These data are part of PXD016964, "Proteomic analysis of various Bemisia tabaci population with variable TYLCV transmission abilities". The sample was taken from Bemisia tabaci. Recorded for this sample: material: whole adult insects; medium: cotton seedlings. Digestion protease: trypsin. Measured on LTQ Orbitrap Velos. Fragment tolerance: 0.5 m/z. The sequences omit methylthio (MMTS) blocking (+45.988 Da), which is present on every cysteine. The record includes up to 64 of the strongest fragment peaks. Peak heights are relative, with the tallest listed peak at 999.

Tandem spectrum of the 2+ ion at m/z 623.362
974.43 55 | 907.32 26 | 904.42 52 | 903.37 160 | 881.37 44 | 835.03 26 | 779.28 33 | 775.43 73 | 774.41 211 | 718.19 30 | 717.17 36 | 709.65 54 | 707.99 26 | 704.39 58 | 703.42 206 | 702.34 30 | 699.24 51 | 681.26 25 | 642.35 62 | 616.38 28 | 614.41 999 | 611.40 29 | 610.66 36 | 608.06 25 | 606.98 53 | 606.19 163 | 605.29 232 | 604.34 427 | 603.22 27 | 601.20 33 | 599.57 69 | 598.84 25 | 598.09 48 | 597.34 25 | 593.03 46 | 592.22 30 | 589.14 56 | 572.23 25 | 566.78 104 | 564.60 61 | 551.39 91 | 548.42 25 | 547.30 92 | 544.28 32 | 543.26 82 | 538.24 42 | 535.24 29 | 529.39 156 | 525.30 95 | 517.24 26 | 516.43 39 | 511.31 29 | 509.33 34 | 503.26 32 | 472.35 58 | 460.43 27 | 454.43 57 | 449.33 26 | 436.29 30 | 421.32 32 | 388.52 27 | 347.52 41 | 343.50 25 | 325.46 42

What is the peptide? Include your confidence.
LGTAEAVGSLTVK
Estimated confidence: high, 90%
Close rivals: -

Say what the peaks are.
mz,ion
614.41,precursor-H2O++
604.34,y6
774.41,y8
703.42,y7
903.37,y9
529.39,y5-H2O or y11-H2O++
566.78,y12++
525.30,b6-H2O
547.30,y5
543.26,b6
775.43,y8 M+1
642.35,b7
704.39,y7 M+1
472.35,b5
974.43,y10
904.42,y9 M+1
699.24,b8
881.37,b10-H2O
544.28,b6 M+1
460.43,y4
548.42,y5 M+1
681.26,b8-H2O

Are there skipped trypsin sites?
No missed sites.